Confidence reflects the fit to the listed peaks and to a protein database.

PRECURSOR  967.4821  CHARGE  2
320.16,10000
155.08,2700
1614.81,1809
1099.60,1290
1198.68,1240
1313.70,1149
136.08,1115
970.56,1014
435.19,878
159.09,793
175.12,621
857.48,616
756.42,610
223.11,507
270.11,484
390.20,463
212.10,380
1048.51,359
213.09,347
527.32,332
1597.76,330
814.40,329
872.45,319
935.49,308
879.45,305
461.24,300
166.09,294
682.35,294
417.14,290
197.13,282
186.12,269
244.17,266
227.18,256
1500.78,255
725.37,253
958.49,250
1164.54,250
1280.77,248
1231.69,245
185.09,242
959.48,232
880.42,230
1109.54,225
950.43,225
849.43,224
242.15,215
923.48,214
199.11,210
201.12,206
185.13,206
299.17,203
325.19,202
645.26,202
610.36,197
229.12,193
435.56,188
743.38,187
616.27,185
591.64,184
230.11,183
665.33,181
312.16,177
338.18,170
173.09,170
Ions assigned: 166.09 y1 +F, 223.11 y2 +G, 320.16 y3 +P, 435.19 y4 +D, 527.32 b5, 756.42 b7 +TQ, 857.48 b8 +T, 970.56 b9 +I, 1099.60 b10 +E, 1198.68 b11 +V, 1313.70 b12 +D, 1614.81 b14 +WD, 325.19 b3-H2O, 610.36 b6-H2O, 1597.76 b14-NH3, 958.49 precursor-H2O^2, 155.08 int PG, 173.09 int AT, 185.09 int DP-CO, 185.13 int LA, 201.12 int DL-CO, 212.10 int TQ-H2O, 213.09 int DP, 229.12 int DL, 230.11 int TQ, 270.11 int DPG, 417.14 int DWD, 159.09 Imm-W
Rank 1: KVDLATQTIEVDWDPGF
Match probability: 99%
Other candidates: none
Molecular formula: C88H132N20O29; Calculated monoisotopic mass: 1932.9469 Da; Explained intensity: 73%; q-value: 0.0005; Source protein: Ribosome maturation factor RimM (rimM, A0A7H8UEW9); Position in protein: 163-179; Observed mass: 1932.950 Da; Residues whose order the peaks leave open: K1-A5, T6-Q7

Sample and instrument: Taxon: Enterobacter cloacae. Conditions of this sample: strain: ATCC 23355; material: cell lysate; extract: streptavidin enrichment of click-labelled proteins. Proteins were digested with trypsin. These spectra were measured on Q Exactive Plus. Fragments with a clear isotope pattern were recalculated as singly charged ions.